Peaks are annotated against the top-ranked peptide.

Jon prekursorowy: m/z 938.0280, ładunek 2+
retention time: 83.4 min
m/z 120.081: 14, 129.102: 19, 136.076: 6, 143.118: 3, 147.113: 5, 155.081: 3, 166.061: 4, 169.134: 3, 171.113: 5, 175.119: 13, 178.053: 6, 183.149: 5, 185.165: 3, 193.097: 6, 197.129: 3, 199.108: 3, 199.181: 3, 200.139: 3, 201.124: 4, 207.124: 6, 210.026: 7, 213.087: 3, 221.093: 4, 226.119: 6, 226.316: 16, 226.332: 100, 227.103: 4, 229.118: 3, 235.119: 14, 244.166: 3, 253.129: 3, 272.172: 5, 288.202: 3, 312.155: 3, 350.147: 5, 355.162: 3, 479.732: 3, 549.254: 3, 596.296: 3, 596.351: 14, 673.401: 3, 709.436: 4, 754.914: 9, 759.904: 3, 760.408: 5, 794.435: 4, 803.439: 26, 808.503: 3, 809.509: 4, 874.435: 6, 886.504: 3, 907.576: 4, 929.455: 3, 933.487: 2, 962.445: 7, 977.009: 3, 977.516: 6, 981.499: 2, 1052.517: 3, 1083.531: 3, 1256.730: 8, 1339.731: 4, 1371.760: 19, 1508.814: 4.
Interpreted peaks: 175.119: y1 | 673.401: y6 | 886.504: y8 | 1256.730: y12 | 1371.760: y13 | 1508.814: y14 | 754.914: y14²⁺ | 803.439: y15²⁺ | 171.113: b2 | 794.435: y15-H2O²⁺ | 143.118: a2 | 350.147: internal PHN[Deamidated]
Best candidate: GLVPHN[Deamidated]GSLINVGSLLQR
Reliability: 0.85
Mods: deamidation on N6; Intensity explained: 22%; Precursor neutral mass: 1874.041 Da

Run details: The origin of the sample is Rattus norvegicus. Conditions of this sample: strain: Brown Norway; material: visual cortex. enzyme=trypsin. The instrument used was Orbitrap Exploris 480.